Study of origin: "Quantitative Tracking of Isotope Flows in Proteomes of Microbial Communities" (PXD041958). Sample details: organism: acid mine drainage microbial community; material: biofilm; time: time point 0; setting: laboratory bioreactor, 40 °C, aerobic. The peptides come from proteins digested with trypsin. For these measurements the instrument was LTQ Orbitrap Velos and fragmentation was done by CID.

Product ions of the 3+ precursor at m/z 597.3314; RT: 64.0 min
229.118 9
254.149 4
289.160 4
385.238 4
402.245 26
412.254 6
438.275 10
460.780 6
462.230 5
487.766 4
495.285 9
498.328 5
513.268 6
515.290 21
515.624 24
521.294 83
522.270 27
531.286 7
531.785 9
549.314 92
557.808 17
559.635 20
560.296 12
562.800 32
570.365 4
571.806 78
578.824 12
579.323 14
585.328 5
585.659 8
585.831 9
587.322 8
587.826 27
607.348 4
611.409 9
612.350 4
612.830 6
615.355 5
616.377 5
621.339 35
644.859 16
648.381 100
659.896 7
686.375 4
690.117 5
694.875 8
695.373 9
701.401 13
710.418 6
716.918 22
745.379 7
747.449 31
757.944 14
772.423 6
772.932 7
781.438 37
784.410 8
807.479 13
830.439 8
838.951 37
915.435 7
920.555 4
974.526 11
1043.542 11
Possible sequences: {"IDQ[+0.9840]NSLKDKVVFINR": "95%"}
Mods: deamidation on Q3
Molecular formula: C79H132N22O25
Calculated mass: 1788.9734 Da
Error: -0.6 ppm
Backbone bonds with an ion: 11 of 14
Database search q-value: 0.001
Observed mass: 1788.972 Da
Stretches of unproven order: L6-D8, N14-R15
Assigned peaks: [(289.160, "y2"), (402.245, "y3"), (549.314, "y4"), (648.381, "y5"), (747.449, "y6"), (438.275, "y7++"), (616.377, "y10++"), (659.896, "y11++"), (716.918, "y12++"), (781.438, "y13++"), (521.294, "y13+++"), (838.951, "y14++"), (559.635, "y14+++"), (229.118, "b2"), (915.435, "b8"), (1043.542, "b9"), (522.270, "b9++"), (571.806, "b10++"), (621.339, "b11++"), (694.875, "b12++"), (772.423, "y13-H2O++"), (772.932, "y13-NH3++"), (830.439, "y14-NH3++"), (513.268, "b9-H2O++"), (562.800, "b10-H2O++"), (612.830, "b11-NH3++"), (695.373, "b12++ isotope")]